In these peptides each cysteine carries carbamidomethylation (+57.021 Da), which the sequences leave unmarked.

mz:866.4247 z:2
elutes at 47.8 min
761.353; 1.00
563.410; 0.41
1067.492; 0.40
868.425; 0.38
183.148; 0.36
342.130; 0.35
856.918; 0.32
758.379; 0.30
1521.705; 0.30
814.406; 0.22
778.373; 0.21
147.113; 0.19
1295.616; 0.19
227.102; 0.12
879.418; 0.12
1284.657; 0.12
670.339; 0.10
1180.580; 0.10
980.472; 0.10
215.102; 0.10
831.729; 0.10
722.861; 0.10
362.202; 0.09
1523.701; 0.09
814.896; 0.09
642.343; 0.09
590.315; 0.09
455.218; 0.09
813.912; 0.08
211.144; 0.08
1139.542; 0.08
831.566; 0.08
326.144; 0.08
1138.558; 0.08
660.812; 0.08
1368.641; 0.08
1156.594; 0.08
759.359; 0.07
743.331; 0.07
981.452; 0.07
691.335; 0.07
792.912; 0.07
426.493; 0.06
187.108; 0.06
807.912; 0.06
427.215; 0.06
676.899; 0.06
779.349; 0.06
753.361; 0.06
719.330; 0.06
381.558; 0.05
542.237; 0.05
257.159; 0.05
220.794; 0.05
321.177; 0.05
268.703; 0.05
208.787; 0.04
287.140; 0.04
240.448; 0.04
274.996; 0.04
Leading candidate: PIPEDLSTTSGGQQSSK [99%]
Molecular formula: C71H118N20O30 | Monoisotopic mass: 1730.8323 Da | Bonds covered: 10 of 16 | From protein: DNA-binding protein Ikaros (IKZF1, Q13422) | Location: 32-48 | Protein's organism: Homo sapiens | Measured neutral mass: 1730.835 Da | Residues the ladder does not order: P1-I2, P3-E4, G11-Q14
Annotation: y1 147.113, y3 321.177, y7 691.335, y8 778.373, y9 879.418, y10 980.472, y11 1067.492, y12 1180.580, y13 1295.616, y15 1521.705, y15^2 761.353, b2 211.144, a2 183.148, internal PED 342.130, internal IPED 455.218

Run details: The material is from Homo sapiens. Conditions of this sample: strain: NB4; material: cells; medium: RPMI-1640; method: label-free nanoLC-MS/MS, Q Exactive, Top10 HCD. Which fragmentation method? HCD.